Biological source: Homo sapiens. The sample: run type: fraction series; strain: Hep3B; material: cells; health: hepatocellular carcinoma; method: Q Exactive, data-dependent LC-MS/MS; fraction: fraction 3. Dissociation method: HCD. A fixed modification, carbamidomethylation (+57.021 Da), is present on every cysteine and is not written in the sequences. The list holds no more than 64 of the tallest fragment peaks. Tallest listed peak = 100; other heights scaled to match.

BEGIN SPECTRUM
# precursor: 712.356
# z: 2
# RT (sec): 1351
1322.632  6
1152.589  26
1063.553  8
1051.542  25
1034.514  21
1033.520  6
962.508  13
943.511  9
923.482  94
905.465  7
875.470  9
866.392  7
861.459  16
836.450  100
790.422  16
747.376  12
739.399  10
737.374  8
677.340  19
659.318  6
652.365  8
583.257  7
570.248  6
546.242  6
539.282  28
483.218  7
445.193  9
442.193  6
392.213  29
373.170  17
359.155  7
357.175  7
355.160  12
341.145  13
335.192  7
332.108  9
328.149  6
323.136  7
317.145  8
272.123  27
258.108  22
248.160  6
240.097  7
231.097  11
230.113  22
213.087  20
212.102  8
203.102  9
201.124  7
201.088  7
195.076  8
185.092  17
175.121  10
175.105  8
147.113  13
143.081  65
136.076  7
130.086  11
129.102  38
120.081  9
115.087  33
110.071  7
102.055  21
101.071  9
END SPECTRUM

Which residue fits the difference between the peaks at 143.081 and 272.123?
For a gap of 129.042, the match is glutamate (E), with residue mass 129.043.

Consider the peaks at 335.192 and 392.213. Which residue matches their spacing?
The residue matching the gap of 57.021 is glycine (G), residue mass 57.021.

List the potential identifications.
{"AAETQSPSLFGSTK": "99%"}

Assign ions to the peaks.
| m/z | ion |
|---|---|
| 101.07 | imm Q |
| 102.06 | imm E |
| 115.09 | a2 |
| 120.08 | imm F |
| 129.10 | y1-H2O |
| 130.09 | y1-NH3 |
| 143.08 | b2 |
| 147.11 | y1 |
| 185.09 | internal-SP |
| 201.09 | internal-AE |
| 201.12 | internal-SL |
| 203.10 | internal-ET-CO |
| 212.10 | internal-TQ-H2O |
| 213.09 | internal-ET-H2O |
| 230.11 | internal-TQ |
| 231.10 | internal-ET |
| 248.16 | y2 |
| 272.12 | b3 |
| 317.15 | internal-TQS |
| 335.19 | y3 |
| 341.15 | internal-ETQ-H2O |
| 355.16 | b4-H2O |
| 359.16 | internal-ETQ |
| 373.17 | b4 |
| 392.21 | y4 |
| 483.22 | b5-H2O |
| 539.28 | y5 |
| 570.25 | b6-H2O |
| 652.37 | y6 |
| 739.40 | y7 |
| 836.45 | y8 |
| 905.47 | y9-H2O |
| 923.48 | y9 |
| 1034.51 | y10-NH3 |
| 1051.54 | y10 |
| 1152.59 | y11 |

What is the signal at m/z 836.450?
The peak at m/z 836.450 is y8: the last 8 residues (PSLFGSTK), charge 1+.